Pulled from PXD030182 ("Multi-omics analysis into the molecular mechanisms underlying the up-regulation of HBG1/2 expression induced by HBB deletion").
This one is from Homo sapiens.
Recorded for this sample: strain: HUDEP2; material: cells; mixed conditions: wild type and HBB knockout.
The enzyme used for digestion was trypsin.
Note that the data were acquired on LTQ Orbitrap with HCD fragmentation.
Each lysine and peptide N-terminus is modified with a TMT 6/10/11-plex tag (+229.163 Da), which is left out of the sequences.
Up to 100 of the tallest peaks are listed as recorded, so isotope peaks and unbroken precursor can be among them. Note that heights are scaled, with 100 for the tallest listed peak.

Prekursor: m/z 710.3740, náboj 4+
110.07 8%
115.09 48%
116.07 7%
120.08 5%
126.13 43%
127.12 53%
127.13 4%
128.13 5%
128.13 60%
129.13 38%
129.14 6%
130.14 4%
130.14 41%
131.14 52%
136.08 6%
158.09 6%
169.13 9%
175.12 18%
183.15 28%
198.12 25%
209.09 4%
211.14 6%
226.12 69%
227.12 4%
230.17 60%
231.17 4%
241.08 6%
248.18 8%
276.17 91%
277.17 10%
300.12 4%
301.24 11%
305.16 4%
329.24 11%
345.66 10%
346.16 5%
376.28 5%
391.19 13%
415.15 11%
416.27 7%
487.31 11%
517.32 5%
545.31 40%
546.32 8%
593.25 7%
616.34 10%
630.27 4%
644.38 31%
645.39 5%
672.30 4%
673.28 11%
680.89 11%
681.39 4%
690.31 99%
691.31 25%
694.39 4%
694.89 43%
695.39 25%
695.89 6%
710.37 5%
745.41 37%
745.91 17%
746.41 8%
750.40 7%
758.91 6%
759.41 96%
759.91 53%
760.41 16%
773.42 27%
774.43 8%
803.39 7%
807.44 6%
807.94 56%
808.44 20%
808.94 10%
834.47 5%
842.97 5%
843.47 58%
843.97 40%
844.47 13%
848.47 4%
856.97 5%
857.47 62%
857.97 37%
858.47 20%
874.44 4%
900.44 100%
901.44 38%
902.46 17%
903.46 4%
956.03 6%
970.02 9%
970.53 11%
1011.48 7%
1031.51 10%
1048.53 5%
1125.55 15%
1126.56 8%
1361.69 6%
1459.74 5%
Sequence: VSEVEEEKEPVPQPLPSDDTR [very high]
Modified residues: only the fixed ones; Chemical formula: C117[13C]8H202N28[15N]2O44; Calculated monoisotopic mass: 2837.4700 Da; Error: -1.1 ppm; Cleavages seen: 17 of 20; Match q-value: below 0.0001
Fragment ions:
reporter 126.13
reporter 127.12
reporter 127.13
reporter 128.13
reporter 128.13
reporter 129.13
reporter 129.14
reporter 130.14
reporter 130.14
reporter 131.14
y1-NH3 158.09
y1 175.12
PL-CO internal 183.15
PQ-CO internal 198.12
PL internal 211.14
PQ internal 226.12
PQ internal isotope 227.12
tag ion 230.17
tag ion isotope 231.17
y2 276.17
y2 isotope 277.17
PSD internal 300.12
a1 301.24
b1 329.24
y6++ 345.66
y6++ isotope 346.16
y3 391.19
PSDD internal 415.15
b2 416.27
EK internal 487.31
a3 517.32
b3 545.31
b3 isotope 546.32
y5 593.25
b4 644.38
b4 isotope 645.39
y6-H2O 672.30
y6-NH3 673.28
y6 690.31
y6 isotope 691.31
b8++ 694.89
b8++ isotope 695.39
b8++ 2nd isotope 695.89
b9-H2O++ 750.40
b9++ 759.41
b9++ isotope 759.91
b9++ 2nd isotope 760.41
b5 773.42
b5 isotope 774.43
y7 803.39
b10++ 807.94
b10++ isotope 808.44
b10++ 2nd isotope 808.94
b11-H2O++ 848.47
b11++ 857.47
b11++ isotope 857.97
b11++ 2nd isotope 858.47
y8 900.44
y8 isotope 901.44
b13++ 970.02
b13++ isotope 970.53
y9-NH3 1011.48
b7 1031.51
y10 1125.55
y10 isotope 1126.56